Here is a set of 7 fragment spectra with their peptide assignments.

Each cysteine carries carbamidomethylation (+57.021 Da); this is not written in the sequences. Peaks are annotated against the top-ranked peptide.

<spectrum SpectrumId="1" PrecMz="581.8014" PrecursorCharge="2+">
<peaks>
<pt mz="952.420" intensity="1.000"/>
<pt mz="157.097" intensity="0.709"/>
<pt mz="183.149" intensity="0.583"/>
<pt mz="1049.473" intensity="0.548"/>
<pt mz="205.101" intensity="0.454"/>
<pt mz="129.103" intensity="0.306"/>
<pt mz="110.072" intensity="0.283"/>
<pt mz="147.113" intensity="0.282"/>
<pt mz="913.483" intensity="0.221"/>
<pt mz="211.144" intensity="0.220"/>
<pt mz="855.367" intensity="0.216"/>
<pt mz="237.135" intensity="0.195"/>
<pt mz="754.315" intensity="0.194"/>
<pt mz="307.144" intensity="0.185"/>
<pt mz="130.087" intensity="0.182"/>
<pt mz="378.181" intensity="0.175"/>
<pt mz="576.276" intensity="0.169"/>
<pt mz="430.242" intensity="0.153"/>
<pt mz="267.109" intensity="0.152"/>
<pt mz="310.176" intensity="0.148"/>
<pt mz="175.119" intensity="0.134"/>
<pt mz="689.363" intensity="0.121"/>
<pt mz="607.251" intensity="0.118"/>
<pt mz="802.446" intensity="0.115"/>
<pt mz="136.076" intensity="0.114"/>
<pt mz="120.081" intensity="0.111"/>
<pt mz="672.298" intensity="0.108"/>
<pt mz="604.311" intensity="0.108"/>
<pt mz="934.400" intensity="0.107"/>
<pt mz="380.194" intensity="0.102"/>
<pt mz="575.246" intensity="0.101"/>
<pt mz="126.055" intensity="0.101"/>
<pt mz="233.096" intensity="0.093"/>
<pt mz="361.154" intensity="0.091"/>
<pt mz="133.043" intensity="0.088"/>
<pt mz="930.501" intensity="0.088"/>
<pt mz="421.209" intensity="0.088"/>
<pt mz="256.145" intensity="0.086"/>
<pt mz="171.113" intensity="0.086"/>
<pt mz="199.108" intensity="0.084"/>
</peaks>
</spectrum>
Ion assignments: 147.11 is y1 +K | 310.18 is y2 +Y | 576.28 is y4 +HE | 689.36 is y5 +L | 802.45 is y6 +L | 930.50 is y7 +Q | 233.10 is b2 +TM | 361.15 is b3 +Q | 129.10 is y1-H2O | 130.09 is y1-NH3 | 421.21 is y3-H2O | 913.48 is y7-NH3 | 205.10 is a2 | 380.19 is internal LHE | 110.07 is imm(H) | 136.08 is imm(Y)
Peptide matches: {"TMQLLHEYK": "almost certain, 99%"}
Theoretical neutral mass: 1161.5852 Da; Cleavages seen: 6 of 8; Residues the ladder does not order: T1-M2, H6-E7

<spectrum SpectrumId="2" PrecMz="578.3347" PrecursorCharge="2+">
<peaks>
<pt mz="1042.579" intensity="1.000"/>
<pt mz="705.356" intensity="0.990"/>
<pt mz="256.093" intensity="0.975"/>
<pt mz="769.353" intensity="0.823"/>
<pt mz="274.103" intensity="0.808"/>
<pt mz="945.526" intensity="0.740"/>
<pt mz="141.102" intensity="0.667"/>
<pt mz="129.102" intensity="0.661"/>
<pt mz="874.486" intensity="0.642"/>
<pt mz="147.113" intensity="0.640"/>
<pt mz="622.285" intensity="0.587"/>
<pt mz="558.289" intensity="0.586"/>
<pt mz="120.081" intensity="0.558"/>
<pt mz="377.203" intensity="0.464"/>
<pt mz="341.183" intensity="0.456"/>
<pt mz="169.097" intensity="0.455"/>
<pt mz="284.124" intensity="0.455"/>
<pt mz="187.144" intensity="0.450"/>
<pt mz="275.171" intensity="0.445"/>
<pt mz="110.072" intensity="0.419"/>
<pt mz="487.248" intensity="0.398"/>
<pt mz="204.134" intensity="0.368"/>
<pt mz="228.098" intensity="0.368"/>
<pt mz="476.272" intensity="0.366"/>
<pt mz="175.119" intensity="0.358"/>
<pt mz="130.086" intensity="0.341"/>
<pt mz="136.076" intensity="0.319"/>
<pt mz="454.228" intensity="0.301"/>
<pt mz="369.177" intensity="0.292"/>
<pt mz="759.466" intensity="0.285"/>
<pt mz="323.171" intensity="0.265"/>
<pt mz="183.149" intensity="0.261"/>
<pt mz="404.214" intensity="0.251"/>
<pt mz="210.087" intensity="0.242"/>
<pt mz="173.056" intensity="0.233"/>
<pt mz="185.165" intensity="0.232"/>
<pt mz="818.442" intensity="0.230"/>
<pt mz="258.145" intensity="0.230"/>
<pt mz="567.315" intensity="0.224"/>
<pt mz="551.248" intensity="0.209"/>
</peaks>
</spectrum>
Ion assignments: 147.11 is y1 +K | 377.20 is y3 +TE | 476.27 is y4 +V | 759.47 is y7 +GLI | 874.49 is y8 +D | 945.53 is y9 +A | 1042.58 is y10 +P | 454.23 is b5 | 567.32 is b6 +L | 129.10 is y1-H2O | 130.09 is y1-NH3 | 258.15 is y2-H2O | 183.15 is a2 | 284.12 is internal PAD
Peptide matches: {"IPADGLIVTEK": "almost certain, 99%"}
Theoretical neutral mass: 1154.6547 Da; Cleavages seen: 9 of 10; Residues the ladder does not order: T9-E10

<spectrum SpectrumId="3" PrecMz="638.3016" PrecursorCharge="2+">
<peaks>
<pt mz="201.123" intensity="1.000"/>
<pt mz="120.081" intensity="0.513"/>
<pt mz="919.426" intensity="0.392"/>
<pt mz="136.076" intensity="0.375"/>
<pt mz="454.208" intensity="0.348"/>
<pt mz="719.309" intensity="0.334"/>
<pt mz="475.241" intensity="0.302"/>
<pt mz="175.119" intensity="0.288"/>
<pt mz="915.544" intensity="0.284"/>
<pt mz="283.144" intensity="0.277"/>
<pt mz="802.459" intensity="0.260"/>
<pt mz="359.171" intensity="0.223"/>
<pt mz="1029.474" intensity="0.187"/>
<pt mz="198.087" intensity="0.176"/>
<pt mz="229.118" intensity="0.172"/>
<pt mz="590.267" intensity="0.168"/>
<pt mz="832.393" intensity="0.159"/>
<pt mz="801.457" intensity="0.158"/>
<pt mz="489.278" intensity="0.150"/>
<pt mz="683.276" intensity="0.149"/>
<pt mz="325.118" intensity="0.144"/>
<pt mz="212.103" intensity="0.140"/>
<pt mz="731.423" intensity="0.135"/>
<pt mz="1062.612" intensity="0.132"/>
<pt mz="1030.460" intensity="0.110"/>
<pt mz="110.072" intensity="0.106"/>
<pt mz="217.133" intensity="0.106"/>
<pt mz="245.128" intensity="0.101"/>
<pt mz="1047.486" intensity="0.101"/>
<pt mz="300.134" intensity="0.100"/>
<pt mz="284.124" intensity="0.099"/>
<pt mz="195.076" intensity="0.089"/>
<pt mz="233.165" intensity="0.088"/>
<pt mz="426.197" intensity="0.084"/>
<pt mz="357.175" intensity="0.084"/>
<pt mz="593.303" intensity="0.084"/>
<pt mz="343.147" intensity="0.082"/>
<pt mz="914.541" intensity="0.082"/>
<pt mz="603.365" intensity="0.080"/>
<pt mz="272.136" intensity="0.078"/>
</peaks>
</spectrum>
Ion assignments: 175.12 is y1 +R | 475.24 is y3 +NW | 590.27 is y4 +D | 719.31 is y5 +E | 832.39 is y6 +I | 919.43 is y7 +S | 1047.49 is y8 +Q | 229.12 is b2 +DI | 357.18 is b3 +Q | 1029.47 is y8-H2O | 1030.46 is y8-NH3 | 426.20 is b4-H2O | 201.12 is a2
Peptide matches: {"DIQSIEDNWR": "almost certain, 99%"}
Theoretical neutral mass: 1274.5891 Da; Cleavages seen: 7 of 9; Residues the ladder does not order: D1-I2, N8-W9

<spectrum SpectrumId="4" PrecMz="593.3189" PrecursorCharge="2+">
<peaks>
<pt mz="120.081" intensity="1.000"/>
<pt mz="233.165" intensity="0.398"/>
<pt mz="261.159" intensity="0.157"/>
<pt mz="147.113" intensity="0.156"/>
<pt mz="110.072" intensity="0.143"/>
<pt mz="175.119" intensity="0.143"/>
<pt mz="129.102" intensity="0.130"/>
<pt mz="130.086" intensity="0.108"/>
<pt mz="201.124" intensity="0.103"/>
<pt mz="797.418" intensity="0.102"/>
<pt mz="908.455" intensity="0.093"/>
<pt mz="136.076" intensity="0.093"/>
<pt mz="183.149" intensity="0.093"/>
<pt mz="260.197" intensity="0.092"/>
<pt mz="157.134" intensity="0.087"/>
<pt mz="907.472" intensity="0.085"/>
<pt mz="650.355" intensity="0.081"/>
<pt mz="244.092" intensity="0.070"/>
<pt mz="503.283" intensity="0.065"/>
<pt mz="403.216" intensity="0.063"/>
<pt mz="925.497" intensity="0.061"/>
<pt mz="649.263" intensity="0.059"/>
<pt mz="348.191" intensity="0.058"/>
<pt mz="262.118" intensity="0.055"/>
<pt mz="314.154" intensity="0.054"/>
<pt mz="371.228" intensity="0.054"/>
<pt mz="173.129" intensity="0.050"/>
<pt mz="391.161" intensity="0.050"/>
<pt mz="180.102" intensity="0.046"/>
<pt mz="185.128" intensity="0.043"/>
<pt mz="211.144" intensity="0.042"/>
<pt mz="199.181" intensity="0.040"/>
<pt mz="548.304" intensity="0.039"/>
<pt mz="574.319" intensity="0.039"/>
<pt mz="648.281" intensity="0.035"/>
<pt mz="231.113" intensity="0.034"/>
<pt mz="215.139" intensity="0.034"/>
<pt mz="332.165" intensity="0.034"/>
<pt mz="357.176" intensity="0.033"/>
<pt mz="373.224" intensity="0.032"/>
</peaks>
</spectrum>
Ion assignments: 147.11 is y1 +K | 260.20 is y2 +L | 503.28 is y4 +NE | 650.36 is y5 +F | 797.42 is y6 +F | 261.16 is b2 +FL | 129.10 is y1-H2O | 130.09 is y1-NH3 | 371.23 is y3-H2O | 907.47 is y7-H2O | 908.46 is y7-NH3 | 233.17 is a2 | 244.09 is internal NE | 262.12 is internal FN | 357.18 is internal NEL | 391.16 is internal FNE | 120.08 is imm(F)
Peptide matches: {"FLQFFNELK": "almost certain, 99%"}
Theoretical neutral mass: 1184.6230 Da; Cleavages seen: 6 of 8; Residues the ladder does not order: F1-L2, N6-E7

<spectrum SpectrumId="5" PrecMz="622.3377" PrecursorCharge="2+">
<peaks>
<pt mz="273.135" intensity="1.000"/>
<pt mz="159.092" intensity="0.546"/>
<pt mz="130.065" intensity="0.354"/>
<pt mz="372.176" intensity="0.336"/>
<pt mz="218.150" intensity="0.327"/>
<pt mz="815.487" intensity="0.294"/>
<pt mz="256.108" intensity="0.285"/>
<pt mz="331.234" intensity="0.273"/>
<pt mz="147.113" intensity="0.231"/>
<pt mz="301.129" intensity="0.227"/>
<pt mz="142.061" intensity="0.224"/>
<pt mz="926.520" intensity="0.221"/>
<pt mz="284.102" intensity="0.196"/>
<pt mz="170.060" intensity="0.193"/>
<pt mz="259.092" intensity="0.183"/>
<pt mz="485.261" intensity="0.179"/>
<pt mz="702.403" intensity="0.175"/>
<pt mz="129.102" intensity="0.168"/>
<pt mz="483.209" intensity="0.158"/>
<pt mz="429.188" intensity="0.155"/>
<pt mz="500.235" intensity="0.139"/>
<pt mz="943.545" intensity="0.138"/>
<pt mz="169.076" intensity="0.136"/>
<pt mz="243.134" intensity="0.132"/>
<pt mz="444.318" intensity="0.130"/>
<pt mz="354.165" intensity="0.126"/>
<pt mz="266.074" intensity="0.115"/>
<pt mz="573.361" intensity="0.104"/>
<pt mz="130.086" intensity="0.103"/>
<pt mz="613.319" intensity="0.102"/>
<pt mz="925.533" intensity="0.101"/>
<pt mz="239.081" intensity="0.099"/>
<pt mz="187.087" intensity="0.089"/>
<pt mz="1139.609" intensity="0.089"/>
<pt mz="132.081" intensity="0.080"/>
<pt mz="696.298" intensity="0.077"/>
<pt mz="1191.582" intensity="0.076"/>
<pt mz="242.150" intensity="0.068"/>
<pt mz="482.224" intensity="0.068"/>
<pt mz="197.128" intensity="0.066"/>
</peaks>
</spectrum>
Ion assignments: 147.11 is y1 +K | 218.15 is y2 +A | 331.23 is y3 +I | 444.32 is y4 +I | 573.36 is y5 +E | 702.40 is y6 +E | 815.49 is y7 +L | 943.55 is y8 +Q | 301.13 is b2 +NW | 429.19 is b3 +Q | 129.10 is y1-H2O | 130.09 is y1-NH3 | 925.53 is y8-H2O | 926.52 is y8-NH3 | 284.10 is b2-NH3 | 273.14 is a2 | 242.15 is internal QL | 243.13 is internal LE | 259.09 is internal EE | 354.17 is internal LEE-H2O | 372.18 is internal LEE | 485.26 is internal LEEI | 500.24 is internal QLEE | 159.09 is imm(W)
Peptide matches: {"NWQLEEIIAK": "almost certain, 99%"}
Theoretical neutral mass: 1242.6608 Da; Cleavages seen: 8 of 9; From protein: E3 ubiquitin-protein ligase (LOC118264759, A0A2H1VK71); Residues the ladder does not order: N1-W2

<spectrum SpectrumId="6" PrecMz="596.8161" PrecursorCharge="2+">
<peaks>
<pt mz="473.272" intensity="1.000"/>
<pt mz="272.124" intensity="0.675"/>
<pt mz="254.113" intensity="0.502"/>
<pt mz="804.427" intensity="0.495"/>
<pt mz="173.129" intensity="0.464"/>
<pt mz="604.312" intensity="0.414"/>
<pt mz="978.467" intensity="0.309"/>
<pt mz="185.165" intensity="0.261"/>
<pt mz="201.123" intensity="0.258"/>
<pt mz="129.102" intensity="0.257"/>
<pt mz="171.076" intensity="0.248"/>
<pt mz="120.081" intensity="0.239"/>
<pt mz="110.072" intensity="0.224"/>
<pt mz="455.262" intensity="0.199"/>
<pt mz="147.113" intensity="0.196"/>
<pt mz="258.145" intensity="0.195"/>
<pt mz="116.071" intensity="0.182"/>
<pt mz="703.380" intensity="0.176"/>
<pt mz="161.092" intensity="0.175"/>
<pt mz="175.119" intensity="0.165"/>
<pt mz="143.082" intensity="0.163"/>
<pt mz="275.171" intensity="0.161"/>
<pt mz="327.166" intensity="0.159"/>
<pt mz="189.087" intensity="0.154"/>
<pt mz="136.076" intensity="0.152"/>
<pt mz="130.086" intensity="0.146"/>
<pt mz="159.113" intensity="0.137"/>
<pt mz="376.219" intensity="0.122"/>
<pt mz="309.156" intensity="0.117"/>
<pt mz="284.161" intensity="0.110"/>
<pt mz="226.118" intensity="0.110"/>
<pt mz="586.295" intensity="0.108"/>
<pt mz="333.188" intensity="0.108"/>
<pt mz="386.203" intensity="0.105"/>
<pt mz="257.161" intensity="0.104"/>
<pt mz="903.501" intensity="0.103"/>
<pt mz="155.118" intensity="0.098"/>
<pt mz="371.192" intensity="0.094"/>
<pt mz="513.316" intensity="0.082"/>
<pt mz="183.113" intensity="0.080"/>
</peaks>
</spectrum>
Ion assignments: 147.11 is y1 +K | 275.17 is y2 +Q | 376.22 is y3 +T | 473.27 is y4 +P | 604.31 is y5 +M | 703.38 is y6 +V | 804.43 is y7 +T | 903.50 is y8 +V | 189.09 is b2 +ST | 129.10 is y1-H2O | 130.09 is y1-NH3 | 257.16 is y2-H2O | 258.15 is y2-NH3 | 455.26 is y4-H2O | 171.08 is b2-H2O | 272.12 is b3-H2O | 371.19 is b4-H2O | 161.09 is a2 | 173.13 is internal TV-CO | 183.11 is internal TV-H2O | 201.12 is internal TV | 309.16 is internal PTQ-H2O | 327.17 is internal PTQ
Peptide matches: {"STTVTVMPTQK": "almost certain, 99%"}
Theoretical neutral mass: 1191.6169 Da; Cleavages seen: 9 of 10; Residues the ladder does not order: S1-T2

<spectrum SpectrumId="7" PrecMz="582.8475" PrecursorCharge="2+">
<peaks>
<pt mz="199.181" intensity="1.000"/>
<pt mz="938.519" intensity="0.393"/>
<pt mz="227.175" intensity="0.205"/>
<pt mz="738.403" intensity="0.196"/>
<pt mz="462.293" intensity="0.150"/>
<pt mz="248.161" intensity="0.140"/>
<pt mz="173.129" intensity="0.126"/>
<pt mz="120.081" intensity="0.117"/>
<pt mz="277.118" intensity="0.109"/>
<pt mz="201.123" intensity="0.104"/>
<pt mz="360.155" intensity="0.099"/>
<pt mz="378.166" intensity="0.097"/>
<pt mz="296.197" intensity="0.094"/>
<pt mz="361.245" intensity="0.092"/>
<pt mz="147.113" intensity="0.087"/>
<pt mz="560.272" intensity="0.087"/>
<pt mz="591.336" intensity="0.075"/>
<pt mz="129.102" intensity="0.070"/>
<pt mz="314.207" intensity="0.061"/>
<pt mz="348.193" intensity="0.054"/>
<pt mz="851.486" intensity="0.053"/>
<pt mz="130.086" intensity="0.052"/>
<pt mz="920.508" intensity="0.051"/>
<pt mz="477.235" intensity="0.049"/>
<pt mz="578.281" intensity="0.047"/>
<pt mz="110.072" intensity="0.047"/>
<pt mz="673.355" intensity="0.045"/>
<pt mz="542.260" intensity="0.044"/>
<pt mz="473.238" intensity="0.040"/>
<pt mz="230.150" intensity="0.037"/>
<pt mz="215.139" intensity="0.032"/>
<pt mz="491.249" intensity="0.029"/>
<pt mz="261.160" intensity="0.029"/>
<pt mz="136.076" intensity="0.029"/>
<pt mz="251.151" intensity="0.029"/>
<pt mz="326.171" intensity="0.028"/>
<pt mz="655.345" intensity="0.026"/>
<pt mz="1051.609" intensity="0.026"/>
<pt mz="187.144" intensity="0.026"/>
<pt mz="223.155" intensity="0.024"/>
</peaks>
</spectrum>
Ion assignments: 147.11 is y1 +K | 248.16 is y2 +T | 361.25 is y3 +L | 462.29 is y4 +T | 591.34 is y5 +E | 738.40 is y6 +F | 851.49 is y7 +L | 938.52 is y8 +S | 1051.61 is y9 +I | 227.18 is b2 +LI | 314.21 is b3 +S | 129.10 is y1-H2O | 130.09 is y1-NH3 | 230.15 is y2-H2O | 920.51 is y8-H2O | 296.20 is b3-H2O | 199.18 is a2 | 173.13 is internal IS-CO | 187.14 is internal TL-CO | 201.12 is internal IS | 215.14 is internal TL | 261.16 is internal LF | 277.12 is internal FE | 348.19 is internal SLF | 360.16 is internal FET-H2O | 378.17 is internal FET | 477.24 is internal SLFE | 491.25 is internal LFET | 120.08 is imm(F)
Peptide matches: {"LISLFETLTK": "almost certain, 99%"}
Theoretical neutral mass: 1163.6802 Da; Cleavages seen: 9 of 9; Residues the ladder does not order: none

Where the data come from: The study covers Spodoptera frugiperda and Trichoplusia ni. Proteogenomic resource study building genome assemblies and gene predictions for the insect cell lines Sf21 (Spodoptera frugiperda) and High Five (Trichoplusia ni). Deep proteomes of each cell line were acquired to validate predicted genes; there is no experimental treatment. The proteins had been digested by trypsin. These are deconvoluted peaks, so an ion of higher charge, the precursor included, can appear at its 1+ m/z.